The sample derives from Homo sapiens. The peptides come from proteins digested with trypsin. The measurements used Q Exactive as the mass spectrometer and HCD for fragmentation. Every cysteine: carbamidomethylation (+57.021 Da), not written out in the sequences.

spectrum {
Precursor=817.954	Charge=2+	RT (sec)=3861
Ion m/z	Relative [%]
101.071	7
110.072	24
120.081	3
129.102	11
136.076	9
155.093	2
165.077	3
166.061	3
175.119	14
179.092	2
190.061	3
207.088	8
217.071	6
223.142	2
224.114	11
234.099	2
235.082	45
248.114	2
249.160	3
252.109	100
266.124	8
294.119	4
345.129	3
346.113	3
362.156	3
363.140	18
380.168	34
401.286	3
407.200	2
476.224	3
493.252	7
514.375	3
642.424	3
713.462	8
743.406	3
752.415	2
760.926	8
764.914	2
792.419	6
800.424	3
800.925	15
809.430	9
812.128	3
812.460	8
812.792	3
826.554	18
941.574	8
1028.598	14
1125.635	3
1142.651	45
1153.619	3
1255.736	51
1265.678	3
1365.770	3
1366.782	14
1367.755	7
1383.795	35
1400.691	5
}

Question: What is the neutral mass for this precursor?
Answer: The expression (m/z − 1.00728) × 2 evaluates to 1633.893 Da.

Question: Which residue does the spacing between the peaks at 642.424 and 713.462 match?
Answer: The interval measures 71.038 and matches alanine (A), residue mass 71.037.

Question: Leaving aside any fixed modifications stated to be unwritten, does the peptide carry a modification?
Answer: No modifications to list.

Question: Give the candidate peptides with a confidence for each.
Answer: NHQINSDLAQLLLR
Confidence in the match: firm, 99%

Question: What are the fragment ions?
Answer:
- Q immonium, 101.07
- H immonium, 110.07
- y1, 175.12
- a2, 224.11
- b2-H2O, 234.10
- b2-NH3, 235.08
- b2, 252.11
- int. HQ, 266.12
- b3-H2O, 362.16
- b3-NH3, 363.14
- b3, 380.17
- y3, 401.29
- b4-NH3, 476.22
- b4, 493.25
- y4, 514.38
- y5, 642.42
- y6, 713.46
- y13-NH3²⁺, 752.42
- y13²⁺, 760.93
- precursor-NH3²⁺, 809.43
- y7, 826.55
- y8, 941.57
- y9, 1028.60
- y10-NH3, 1125.64
- y10, 1142.65
- y11, 1255.74
- y12-H2O, 1365.77
- y12-NH3, 1366.78
- y12, 1383.80

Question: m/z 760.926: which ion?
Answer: m/z 760.926 is y13²⁺: the last 13 residues (HQINSDLAQLLLR), charge 2+.